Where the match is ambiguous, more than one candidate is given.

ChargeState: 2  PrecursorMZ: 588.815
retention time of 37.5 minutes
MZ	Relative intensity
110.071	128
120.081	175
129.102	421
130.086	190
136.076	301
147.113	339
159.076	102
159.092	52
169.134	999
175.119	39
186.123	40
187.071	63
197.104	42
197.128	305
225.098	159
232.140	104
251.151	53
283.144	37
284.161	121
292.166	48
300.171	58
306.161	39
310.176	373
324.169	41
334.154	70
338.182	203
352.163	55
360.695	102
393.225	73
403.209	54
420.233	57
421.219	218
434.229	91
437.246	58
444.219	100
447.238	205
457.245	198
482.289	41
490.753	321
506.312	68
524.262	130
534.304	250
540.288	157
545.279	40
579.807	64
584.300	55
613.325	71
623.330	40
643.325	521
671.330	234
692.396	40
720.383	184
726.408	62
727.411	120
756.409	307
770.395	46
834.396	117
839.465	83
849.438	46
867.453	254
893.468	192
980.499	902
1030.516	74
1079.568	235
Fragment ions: 147.113 y1; 310.176 y2; 457.245 y3; 643.325 y4; 756.409 y5; 893.468 y6; 447.238 y6++; 980.499 y7; 490.753 y7++; 1079.568 y8; 540.288 y8++; 197.128 b2; 284.161 b3; 421.219 b4; 534.304 b5; 720.383 b6; 360.695 b6++; 867.453 b7; 434.229 b7++; 1030.516 b8; 129.102 y1-H2O; 130.086 y1-NH3; 292.166 y2-H2O; 403.209 b4-H2O; 849.438 b7-H2O; 169.134 a2; 393.225 a4; 506.312 a5; 579.807 precursor-H2O++; 197.104 internal SH-CO; 225.098 internal SH; 251.151 internal HI; 300.171 internal IW; 306.161 internal WF-CO; 324.169 internal VSH; 334.154 internal WF; 338.182 internal SHI; 524.262 internal SHIW; 584.300 internal HIWF; 110.071 Imm-H; 120.081 Imm-F; 136.076 Imm-Y; 159.092 Imm-W
Likeliest peptide: PVSHIWFYK
Probability: 99%
Could also be: -
Modified residues: none
Chemical formula: C60H81N13O12
Theoretical neutral mass: 1175.6128 Da
Bonds covered: 8 of 8
Organism: Akkermansia muciniphila
Observed mass: 1175.615 Da
Specificity: one end was not made by the enzyme
Order not fixed by the main ion series: none

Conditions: Sample origin: Akkermansia muciniphila ATCC BAA-835. The sample: strain: MucT (ATCC BAA-835); material: cells; medium: basal medium; treatment: vehicle control; time: 12 h. The peptides come from proteins digested with trypsin. Fragment spectra were generated by HCD and measured on Orbitrap Exploris 480.